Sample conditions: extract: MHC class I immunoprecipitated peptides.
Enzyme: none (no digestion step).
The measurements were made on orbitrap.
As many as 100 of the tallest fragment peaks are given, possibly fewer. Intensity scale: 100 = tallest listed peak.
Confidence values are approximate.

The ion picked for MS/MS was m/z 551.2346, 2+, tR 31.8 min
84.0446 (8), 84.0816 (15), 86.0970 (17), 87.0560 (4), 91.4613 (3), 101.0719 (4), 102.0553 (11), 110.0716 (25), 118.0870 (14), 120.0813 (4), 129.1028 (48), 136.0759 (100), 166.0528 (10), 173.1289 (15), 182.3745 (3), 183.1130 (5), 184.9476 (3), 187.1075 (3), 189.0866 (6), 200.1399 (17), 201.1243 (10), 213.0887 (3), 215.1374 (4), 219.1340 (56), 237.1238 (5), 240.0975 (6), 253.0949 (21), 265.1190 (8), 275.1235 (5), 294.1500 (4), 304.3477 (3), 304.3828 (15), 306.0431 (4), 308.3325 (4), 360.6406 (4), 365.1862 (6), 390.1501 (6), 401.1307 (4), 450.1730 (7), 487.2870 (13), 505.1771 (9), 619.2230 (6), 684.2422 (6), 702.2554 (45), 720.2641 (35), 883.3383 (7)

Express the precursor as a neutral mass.
1100.455 Da, found by subtracting 1.00728 from the m/z and multiplying the difference by 2.

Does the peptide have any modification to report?
None.

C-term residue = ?
Valine, written V.

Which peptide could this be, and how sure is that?
- DHHDNTYTV | 0.99

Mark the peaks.
| m/z | ion |
|---|---|
| 118.0870 | y1 |
| 219.1340 | y2 |
| 253.0949 | b2 |
| 390.1501 | b3 |
| 505.1771 | b4 |
| 619.2230 | b5 |
| 720.2641 | b6 |
| 360.6406 | b6^2+ |
| 883.3383 | b7 |
| 201.1243 | y2-H2O |
| 702.2554 | b6-H2O |
| 237.1238 | int(TY-CO) |
| 265.1190 | int(TY) |
| 275.1235 | int(HH) |
| 87.0560 | imm. N |
| 110.0716 | imm. H |
| 136.0759 | imm. Y |